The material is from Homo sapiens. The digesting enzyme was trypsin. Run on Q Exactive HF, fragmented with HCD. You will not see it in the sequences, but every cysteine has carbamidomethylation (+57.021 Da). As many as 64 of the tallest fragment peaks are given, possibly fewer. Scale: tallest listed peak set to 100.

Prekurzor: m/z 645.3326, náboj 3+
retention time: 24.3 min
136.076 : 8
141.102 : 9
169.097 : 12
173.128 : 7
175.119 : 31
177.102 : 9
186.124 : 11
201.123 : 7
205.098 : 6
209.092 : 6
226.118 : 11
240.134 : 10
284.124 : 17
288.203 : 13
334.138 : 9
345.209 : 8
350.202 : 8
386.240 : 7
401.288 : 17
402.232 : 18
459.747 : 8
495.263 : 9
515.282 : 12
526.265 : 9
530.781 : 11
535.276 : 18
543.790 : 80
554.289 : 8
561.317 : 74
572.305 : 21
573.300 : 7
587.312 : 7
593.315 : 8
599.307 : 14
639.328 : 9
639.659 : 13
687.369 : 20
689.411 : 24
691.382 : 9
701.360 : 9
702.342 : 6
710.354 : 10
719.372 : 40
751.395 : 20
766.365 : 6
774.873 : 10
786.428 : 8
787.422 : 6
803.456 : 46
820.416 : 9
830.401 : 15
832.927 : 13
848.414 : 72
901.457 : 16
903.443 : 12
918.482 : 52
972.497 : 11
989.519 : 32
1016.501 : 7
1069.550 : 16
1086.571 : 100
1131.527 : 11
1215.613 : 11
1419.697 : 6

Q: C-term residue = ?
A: R = arginine.

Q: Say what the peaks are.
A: 1086.571 (y9) | 543.790 (y9^2+) | 561.317 (y4) | 848.414 (b8) | 918.482 (y7) | 803.456 (y6) | 719.372 (b7) | 989.519 (y8) | 175.119 (y1) | 689.411 (y5) | 572.305 (b6) | 402.232 (y6^2+) | 535.276 (y9-NH3^2+) | 284.124 (internal-PAD) | 401.288 (y3) | 1069.550 (y9-NH3) | 901.457 (y7-NH3) | 830.401 (b8-H2O) | 599.307 (y10-H2O^2+) | 288.203 (y2) | 639.659 (parent-NH3^3+) | 169.097 (b2-NH3) | 515.282 (b5) | 903.443 (y16^2+) | 1131.527 (b11) | 1215.613 (y10) | 186.124 (b2) | 972.497 (y8-NH3) | 710.354 (y12^2+) | 774.873 (y13^2+) | 177.102 (internal-GF-CO) | 820.416 (a8) | 701.360 (b7-H2O) | 639.328 (parent-H2O^3+) | 526.265 (internal-PADNK) | 334.138 (internal-EGF) | 495.263 (y8^2+) | 786.428 (y6-NH3) | 345.209 (y5^2+) | 554.289 (b6-H2O) | 459.747 (y7^2+) | 201.123 (internal-TV) | 173.128 (internal-TV-CO) | 1016.501 (b10) | 386.240 (b4) | 702.342 (b7-NH3) | 1419.697 (y12) | 766.365 (y13-NH3^2+) | 205.098 (internal-GF)

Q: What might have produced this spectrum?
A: KGTVEGFEPADNKCLLR [confident]